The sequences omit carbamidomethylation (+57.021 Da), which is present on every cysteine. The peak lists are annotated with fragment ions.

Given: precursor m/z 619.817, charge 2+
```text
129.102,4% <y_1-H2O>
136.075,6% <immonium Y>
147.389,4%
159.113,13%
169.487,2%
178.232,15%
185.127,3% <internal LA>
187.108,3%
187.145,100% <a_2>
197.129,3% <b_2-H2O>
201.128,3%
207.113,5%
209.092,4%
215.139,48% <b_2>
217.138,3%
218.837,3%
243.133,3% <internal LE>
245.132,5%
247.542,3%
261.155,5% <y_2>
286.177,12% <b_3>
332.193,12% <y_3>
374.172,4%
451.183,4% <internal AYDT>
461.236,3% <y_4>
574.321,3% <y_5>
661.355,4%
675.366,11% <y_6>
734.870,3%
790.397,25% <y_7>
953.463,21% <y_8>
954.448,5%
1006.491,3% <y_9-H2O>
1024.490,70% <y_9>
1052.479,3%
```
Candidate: TLAYDTLEANK
Assignment confidence: 0.99
Formula: C54H87N13O20 | Theoretical neutral mass: 1237.6190 Da | Explained intensity: 81% | Bond coverage: 8 of 10 | Residues whose order the peaks leave open: T1-L2, N10-K11

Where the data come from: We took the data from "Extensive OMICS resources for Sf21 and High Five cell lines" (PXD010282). The study's record names Spodoptera frugiperda and Trichoplusia ni. Proteogenomic resource study building genome assemblies and gene predictions for the insect cell lines Sf21 (Spodoptera frugiperda) and High Five (Trichoplusia ni). Deep proteomes of each cell line were acquired to validate predicted genes; there is no experimental treatment. Recorded for this sample: strain: High Five; material: cells; extract: tryptic peptides, high pH reversed-phase prefractionated; method: MaxQuant Andromeda peak list, HCD FTMS. The enzyme used for digestion was trypsin. The software merged each recognised isotope cluster into one peak at charge 1.